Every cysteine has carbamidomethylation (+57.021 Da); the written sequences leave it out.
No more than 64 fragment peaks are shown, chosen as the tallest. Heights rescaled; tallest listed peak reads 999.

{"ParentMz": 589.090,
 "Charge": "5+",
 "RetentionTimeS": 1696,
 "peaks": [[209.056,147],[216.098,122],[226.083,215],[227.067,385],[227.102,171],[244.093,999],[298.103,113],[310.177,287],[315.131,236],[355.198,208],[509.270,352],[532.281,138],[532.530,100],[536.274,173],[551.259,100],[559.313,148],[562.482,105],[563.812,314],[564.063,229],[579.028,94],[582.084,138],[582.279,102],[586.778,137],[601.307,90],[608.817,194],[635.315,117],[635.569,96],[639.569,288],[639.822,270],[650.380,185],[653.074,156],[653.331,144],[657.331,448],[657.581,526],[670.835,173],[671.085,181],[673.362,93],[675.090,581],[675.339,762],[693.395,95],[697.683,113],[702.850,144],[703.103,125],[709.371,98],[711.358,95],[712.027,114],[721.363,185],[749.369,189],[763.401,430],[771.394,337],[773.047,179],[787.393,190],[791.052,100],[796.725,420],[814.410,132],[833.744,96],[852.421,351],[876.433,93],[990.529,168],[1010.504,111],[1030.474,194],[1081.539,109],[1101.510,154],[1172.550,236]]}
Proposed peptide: DQAANEWGRSGKDPNHFRPAGLPEKY isolated at M+1
Estimated confidence: fairly high, 90%
Lower-ranked matches: none in contention
Backbone bonds with an ion: 9 of 25
Protein's organism: Homo sapiens
Neutral mass: 2940.414 Da (M+1 peak)
Peaks accounted for:
m/z 216.098: a2
m/z 226.083: b2-H2O
m/z 227.067: b2-NH3
m/z 244.093: b2
m/z 298.103: b3-NH3
m/z 310.177: y2
m/z 315.131: b3
m/z 355.198: internal-PEK
m/z 509.270: y13+++
m/z 536.274: y4
m/z 709.371: y19+++
m/z 763.401: y13++
m/z 771.394: y20+++
m/z 814.410: y21+++
m/z 852.421: y22+++

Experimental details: Sample: Homo sapiens. The sample: material: breast milk. Precursors were fragmented using HCD.